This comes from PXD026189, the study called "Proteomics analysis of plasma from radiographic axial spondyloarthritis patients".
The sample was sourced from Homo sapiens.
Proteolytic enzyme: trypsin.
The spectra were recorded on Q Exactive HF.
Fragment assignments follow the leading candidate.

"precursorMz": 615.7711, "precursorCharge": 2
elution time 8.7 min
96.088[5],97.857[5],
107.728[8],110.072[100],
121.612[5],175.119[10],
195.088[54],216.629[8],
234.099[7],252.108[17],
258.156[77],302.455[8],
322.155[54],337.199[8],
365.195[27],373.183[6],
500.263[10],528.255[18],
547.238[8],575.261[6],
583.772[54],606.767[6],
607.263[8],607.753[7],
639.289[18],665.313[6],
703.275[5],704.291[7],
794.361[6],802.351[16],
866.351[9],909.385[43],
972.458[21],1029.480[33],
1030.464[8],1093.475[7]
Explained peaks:
| m/z | ion |
|---|---|
| 110.072 | H immonium |
| 175.119 | y1 |
| 195.088 | b2 |
| 234.099 | b3-H2O |
| 252.108 | b3 |
| 258.156 | y2-CH4SO |
| 322.155 | y2 |
| 337.199 | a4 |
| 365.195 | b4 |
| 373.183 | y3-CH4SO |
| 500.263 | a5 |
| 528.255 | b5 |
| 547.238 | y9(2+) |
| 583.772 | parent-CH4SO(2+) |
| 606.767 | parent-H2O(2+) |
| 607.263 | parent-NH3(2+) |
| 639.289 | y5-CH4SO |
| 665.313 | b6 |
| 703.275 | y5 |
| 794.361 | b7 |
| 802.351 | y6-CH4SO |
| 866.351 | y6 |
| 909.385 | b8 |
| 972.458 | y8-CH4SO |
| 1029.480 | y9-CH4SO |
| 1093.475 | y9 |
First choice: HGGLYHEN(+0.98)M(+15.99)R (0.99)
Formula: C51H75N17O17S
Theoretical neutral mass: 1229.5248 Da
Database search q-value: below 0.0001
Protein match: Complement factor H (CFH, P08603)
Order not fixed by the main ion series: none